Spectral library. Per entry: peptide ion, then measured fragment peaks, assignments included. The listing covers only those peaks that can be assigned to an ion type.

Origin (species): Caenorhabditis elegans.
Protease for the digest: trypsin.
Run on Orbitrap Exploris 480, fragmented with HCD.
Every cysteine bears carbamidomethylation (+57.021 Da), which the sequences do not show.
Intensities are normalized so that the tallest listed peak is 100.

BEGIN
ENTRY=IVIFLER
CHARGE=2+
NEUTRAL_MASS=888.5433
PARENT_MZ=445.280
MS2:
120.080/29 (immonium F)
175.117/31 (y1)
185.164/84 (a2)
213.159/30 (b2)
417.242/16 (y3)
564.312/47 (y4)
677.395/100 (y5)
776.461/21 (y6)
END
Confidence: almost certain

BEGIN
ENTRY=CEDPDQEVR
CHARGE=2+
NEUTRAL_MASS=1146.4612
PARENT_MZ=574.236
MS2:
133.042/23 (a1)
175.118/14 (y1)
262.084/33 (a2)
274.186/11 (y2)
290.079/26 (b2)
372.186/12 (y6(2+))
387.097/6 (b3-H2O)
403.227/5 (y3)
405.105/25 (b3)
531.286/17 (y4)
565.232/7 (parent-H2O(2+))
646.312/7 (y5)
743.363/100 (y6)
858.392/40 (y7)
969.429/5 (y8-H2O)
987.431/6 (y8)
END
Confidence: almost certain

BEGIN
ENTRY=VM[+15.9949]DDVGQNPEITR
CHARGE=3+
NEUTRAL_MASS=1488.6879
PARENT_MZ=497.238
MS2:
175.118/34 (y1)
299.166/20 (y5-H2O(2+))
308.174/49 (y5(2+))
389.248/34 (y3)
477.162/30 (b4)
518.285/37 (y4)
615.343/100 (y5)
729.383/26 (y6)
END
Confidence: almost certain

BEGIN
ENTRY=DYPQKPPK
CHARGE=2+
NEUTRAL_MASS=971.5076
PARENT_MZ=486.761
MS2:
129.102/57 (y1-H2O)
130.085/11 (y1-NH3)
136.075/89 (immonium Y)
147.112/14 (y1)
251.101/100 (a2)
341.216/42 (y3)
347.714/81 (y6(2+))
477.750/15 (parent-H2O(2+))
478.244/19 (parent-NH3(2+))
597.369/12 (y5)
694.421/63 (y6)
END
Confidence: highly likely

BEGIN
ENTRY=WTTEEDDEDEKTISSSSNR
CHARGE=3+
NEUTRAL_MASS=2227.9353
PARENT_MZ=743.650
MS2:
159.091/96 (immonium W)
203.102/8 (int(TT))
231.097/11 (int(TE))
260.140/20 (a2)
288.134/17 (b2)
371.171/17 (b3-H2O)
463.227/10 (y4)
550.256/16 (y5)
637.285/73 (y6)
734.338/14 (y13(2+))
750.363/26 (y7)
791.845/23 (y14(2+))
847.370/9 (y15-H2O(2+))
851.413/52 (y8)
856.361/40 (y15(2+))
912.383/11 (y16-NH3(2+))
920.889/27 (y16(2+))
971.408/100 (y17(2+))
979.518/13 (y9)
1021.924/36 (y18(2+))
1108.547/11 (y10)
END
Confidence: almost certain